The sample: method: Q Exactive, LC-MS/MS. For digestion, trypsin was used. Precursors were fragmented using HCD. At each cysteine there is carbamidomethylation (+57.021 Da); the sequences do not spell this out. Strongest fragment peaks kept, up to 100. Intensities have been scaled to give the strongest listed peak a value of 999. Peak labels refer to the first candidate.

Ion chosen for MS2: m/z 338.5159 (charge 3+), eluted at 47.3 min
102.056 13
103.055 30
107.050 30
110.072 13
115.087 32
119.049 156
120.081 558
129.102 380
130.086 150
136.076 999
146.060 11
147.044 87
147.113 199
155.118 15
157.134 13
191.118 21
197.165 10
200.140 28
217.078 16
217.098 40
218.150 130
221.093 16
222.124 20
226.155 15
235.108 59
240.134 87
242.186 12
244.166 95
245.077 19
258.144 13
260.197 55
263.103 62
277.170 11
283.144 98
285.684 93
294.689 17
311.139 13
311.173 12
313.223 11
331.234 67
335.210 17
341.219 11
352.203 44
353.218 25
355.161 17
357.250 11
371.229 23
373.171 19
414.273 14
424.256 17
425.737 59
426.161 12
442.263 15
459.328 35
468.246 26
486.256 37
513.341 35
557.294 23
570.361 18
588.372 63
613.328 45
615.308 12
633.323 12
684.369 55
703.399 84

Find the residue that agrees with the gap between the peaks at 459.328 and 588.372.
The interval measures 129.044 and matches glutamate (E), residue mass 129.043.

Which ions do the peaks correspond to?
y1 147.113
y2 218.150
y3 331.234
y4 459.328
y5 588.372
y5 2+ 294.689
y6 703.399
y6 2+ 352.203
y7 2+ 425.737
b2 311.139
y1-H2O 129.102
y1-NH3 130.086
y2-H2O 200.140
y3-H2O 313.223
y5-H2O 570.361
y5-H2O 2+ 285.684
a2 283.144
internal-FD-CO 235.108
internal-EK-H2O 240.134
internal-KI 242.186
internal-DE 245.077
internal-EK 258.144
internal-FD 263.103
internal-EKI-H2O 353.218
internal-DEK-H2O 355.161
internal-EKI 371.229
internal-DEK 373.171
internal-EKIA 442.263
internal-DEKI 486.256
immonium E 102.056
immonium F 120.081
immonium Y 136.076

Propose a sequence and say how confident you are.
  YFDEKIAK (very strong, 99%)

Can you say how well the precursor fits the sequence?
The expected m/z is 338.5149, making the error +2.9 ppm.

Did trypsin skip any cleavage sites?
Number missed: 1, directly after K5.